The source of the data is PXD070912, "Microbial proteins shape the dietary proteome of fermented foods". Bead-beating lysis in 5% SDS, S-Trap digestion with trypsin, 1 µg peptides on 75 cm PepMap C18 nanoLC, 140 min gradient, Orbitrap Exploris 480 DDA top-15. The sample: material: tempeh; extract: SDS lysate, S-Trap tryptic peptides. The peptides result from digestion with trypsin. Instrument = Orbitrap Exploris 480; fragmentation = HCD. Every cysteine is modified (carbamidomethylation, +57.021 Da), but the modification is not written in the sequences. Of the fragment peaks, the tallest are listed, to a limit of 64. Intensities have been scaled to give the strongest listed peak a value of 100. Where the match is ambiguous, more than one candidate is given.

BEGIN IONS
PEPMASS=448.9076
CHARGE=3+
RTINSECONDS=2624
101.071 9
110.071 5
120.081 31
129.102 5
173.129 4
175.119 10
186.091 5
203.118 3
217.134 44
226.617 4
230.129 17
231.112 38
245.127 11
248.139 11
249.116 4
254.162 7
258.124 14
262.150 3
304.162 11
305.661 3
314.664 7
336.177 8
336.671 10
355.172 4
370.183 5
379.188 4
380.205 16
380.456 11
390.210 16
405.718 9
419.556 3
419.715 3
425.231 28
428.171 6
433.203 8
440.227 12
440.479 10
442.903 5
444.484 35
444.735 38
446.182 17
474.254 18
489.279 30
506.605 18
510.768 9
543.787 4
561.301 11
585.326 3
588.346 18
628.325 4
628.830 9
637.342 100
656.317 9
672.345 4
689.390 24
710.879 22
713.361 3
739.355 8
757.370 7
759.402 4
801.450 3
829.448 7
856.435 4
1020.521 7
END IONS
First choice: ERCPLTVVQSR [0.99]
Modifications: only the fixed ones
Formula: C55H97N19O18S
Intensity explained: 23%
Neutral mass: 1343.701 Da
Peak assignments: imm(Q) at 101.071, y1 at 175.119, y2-NH3 at 245.127, y2 at 262.150, b6-H2O^2 at 370.183, b6^2 at 379.188, y3 at 390.210, b7-H2O^2 at 419.715, b3-H2O at 428.171, parent-H2O^3 at 442.903, b3 at 446.182, y4 at 489.279, y5 at 588.346, a5 at 628.325, b5 at 656.317, y6 at 689.390, b6-H2O at 739.355, b6 at 757.370, b7 at 856.435